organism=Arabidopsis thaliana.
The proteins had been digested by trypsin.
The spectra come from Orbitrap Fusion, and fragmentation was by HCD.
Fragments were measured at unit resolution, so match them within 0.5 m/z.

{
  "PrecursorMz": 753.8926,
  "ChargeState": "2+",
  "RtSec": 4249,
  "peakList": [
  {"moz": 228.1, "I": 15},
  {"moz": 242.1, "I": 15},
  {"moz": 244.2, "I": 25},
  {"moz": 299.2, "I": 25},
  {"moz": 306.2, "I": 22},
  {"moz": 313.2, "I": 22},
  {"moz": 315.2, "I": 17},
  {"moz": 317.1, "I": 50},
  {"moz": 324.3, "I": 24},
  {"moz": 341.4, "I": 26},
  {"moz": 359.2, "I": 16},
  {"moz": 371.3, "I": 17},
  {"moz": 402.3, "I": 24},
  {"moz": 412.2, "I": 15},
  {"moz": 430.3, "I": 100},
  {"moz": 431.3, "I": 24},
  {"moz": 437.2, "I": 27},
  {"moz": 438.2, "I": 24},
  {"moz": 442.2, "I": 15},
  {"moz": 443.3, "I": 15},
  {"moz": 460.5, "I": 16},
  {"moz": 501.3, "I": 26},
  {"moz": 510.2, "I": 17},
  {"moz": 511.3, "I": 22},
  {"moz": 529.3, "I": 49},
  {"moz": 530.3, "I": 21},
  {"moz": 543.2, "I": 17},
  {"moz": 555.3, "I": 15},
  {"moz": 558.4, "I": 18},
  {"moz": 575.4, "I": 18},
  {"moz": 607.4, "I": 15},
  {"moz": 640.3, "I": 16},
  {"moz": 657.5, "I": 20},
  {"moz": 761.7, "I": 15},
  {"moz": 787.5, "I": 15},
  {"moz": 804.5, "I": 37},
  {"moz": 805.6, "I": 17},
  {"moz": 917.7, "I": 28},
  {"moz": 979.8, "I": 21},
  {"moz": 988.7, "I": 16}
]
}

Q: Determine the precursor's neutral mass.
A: Multiplying (m/z − 1.00728) by 2 gives a neutral mass of 1505.771 Da.

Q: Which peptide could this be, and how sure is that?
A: STQLVQFLADSGVAA
Chance of being right: 95%

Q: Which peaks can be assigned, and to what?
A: b4 at 430.3, y4 or b3 at 317.1, b5 at 529.3, b7 at 804.5, b8 at 917.7, a5 or y6-H2O at 501.3, b3-H2O or y4-H2O at 299.2, a4 at 402.3, b4 iso1 at 431.3, b5-H2O at 511.3, b5 iso1 at 530.3, b6 at 657.5, b7 iso1 at 805.6, b9 at 988.7, b6-NH3 at 640.3, b7-NH3 at 787.5, b4-H2O at 412.2, y3-H2O at 242.1

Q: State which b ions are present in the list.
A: b4, b5, b6, b7, b8 and b9.